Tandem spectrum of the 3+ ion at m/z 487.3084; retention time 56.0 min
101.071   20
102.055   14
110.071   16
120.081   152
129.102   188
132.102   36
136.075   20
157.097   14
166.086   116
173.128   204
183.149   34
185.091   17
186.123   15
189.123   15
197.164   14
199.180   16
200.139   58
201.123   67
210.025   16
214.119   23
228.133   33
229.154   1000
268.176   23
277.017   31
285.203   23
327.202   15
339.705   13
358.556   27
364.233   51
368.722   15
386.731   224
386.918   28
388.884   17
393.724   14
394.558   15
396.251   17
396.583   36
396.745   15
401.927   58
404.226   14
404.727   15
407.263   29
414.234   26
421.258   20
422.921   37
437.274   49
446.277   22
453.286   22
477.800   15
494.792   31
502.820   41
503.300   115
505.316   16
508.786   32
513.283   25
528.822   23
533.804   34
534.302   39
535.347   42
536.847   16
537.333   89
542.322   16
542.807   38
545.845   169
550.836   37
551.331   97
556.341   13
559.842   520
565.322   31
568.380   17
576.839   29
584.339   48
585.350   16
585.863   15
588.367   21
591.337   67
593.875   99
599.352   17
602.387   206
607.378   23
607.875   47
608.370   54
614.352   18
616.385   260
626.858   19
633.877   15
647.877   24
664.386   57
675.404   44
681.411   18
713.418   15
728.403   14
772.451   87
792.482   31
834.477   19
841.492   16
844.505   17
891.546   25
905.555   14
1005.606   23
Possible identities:
  KRLHEKVNIIPL (confidence 99%)
Modified residues: none | Molecular formula: C67H118N20O16 | Mass error: -0.1 ppm | Matched intensity: 46% | Backbone bonds with an ion: 9 of 11 | Organism: Homo sapiens | Measured neutral mass: 1458.903 Da | Order taken from the database: K1-R2, L3-H4
Annotated peaks: E immonium (102.055), H immonium (110.071), y1 (132.102), int VN-CO (186.123), int NI-CO (200.139), int VN (214.119), int NI (228.133), y2 (229.154), b4(2+) (268.176), b2 (285.203), int VNI (327.202), b6(2+) (396.745), b7-H2O(2+) (437.274), b7(2+) (446.277), b8-NH3(2+) (494.792), b8(2+) (503.300), b4 (535.347), b9-H2O(2+) (550.836), b9-NH3(2+) (551.331), b9(2+) (559.842), b10-H2O(2+) (607.378), b10-NH3(2+) (607.875), b10(2+) (616.385), b5 (664.386), b6 (792.482), b7 (891.546)

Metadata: Sampled organism(s): Homo sapiens. Sample conditions: material: prefrontal cortex, sarkosyl-insoluble filament extract; clinical group: FTLD-TDP type C; extract: sarkosyl-insoluble, chymotrypsin digest; fraction: 3. Enzyme: chymotrypsin. Instrument: Q Exactive Plus, HCD.